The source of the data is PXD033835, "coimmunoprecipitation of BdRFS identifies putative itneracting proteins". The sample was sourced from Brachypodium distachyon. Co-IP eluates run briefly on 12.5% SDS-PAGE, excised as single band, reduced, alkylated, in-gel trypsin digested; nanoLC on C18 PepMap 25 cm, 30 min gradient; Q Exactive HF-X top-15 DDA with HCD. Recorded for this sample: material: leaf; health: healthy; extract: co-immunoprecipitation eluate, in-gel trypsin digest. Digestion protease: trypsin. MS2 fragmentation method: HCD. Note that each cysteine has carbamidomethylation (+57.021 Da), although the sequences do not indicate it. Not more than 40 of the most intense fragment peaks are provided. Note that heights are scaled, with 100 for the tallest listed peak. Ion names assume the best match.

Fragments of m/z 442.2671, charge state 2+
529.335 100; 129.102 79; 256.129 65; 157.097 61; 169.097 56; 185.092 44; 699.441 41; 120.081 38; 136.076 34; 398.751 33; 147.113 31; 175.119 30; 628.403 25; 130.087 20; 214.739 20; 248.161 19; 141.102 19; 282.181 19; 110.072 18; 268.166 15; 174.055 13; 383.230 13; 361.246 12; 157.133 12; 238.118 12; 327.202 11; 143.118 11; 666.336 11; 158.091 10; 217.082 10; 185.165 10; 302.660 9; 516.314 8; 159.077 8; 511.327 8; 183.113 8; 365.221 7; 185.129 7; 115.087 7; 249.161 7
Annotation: 147.113 (y1); 248.161 (y2); 361.246 (y3); 529.335 (y5); 628.403 (y6); 699.441 (y7); 398.751 (y8 2+); 185.092 (b2); 256.129 (b3); 129.102 (y1-H2O); 130.087 (y1-NH3); 511.327 (y5-H2O); 238.118 (b3-H2O); 157.097 (a2); 141.102 (int(PA-CO)); 157.133 (int(AL-CO)); 169.097 (int(PA)); 185.129 (int(AL)); 268.166 (int(PAV)); 282.181 (int(PAL)); 365.221 (int(PAVP)); 383.230 (int(PALT))
Ranked matches:
#1 SPAVPALTK - 99%
Calculated mass: 882.5175 Da; Explained intensity: 72%; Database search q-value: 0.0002; Residues the ladder does not order: P5-A6